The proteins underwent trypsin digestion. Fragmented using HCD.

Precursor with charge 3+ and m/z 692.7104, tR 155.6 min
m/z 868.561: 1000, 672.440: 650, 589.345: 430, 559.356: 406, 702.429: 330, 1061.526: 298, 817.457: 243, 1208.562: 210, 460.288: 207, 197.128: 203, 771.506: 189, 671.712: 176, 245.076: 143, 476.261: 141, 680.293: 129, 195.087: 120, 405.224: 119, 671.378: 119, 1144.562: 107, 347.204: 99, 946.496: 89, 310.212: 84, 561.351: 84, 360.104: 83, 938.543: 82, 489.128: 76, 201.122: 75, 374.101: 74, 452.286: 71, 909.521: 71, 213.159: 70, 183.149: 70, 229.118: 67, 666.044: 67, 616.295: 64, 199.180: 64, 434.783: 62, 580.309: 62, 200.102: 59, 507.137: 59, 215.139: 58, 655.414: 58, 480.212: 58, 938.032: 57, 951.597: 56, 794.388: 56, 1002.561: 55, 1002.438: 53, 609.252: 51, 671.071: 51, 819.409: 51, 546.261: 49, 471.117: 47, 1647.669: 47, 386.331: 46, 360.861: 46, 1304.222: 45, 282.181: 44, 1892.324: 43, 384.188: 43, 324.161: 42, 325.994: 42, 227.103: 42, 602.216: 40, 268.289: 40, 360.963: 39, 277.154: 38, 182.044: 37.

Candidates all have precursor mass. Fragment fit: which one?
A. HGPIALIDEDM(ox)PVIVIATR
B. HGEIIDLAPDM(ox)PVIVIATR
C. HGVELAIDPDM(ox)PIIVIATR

HGPIALIDEDM(ox)PVIVIATR, candidate A.

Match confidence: confident
Interpreted peaks: 868.561 y8, 672.440 y6, 589.345 b6, 559.356 y5, 702.429 b7, 1061.526 b10, 817.457 b8, 1208.562 b11, 460.288 y4, 197.128 internal PV, 771.506 y7, 671.712 precursor-64^3 iso1, 245.076 internal DE, 476.261 b5, 195.087 b2, 405.224 b4, 671.378 precursor-64^3, 1144.562 b11-64, 347.204 y3, 946.496 b9, 310.212 internal PVI, 561.351 a6, 360.104 internal DED, 201.122 internal ID-28, 213.159 internal VI, 229.118 internal ID, 434.783 y8^2, 507.137 internal DEDM(ox), 655.414 y6-17, 951.597 y9-64, 282.181 internal PIA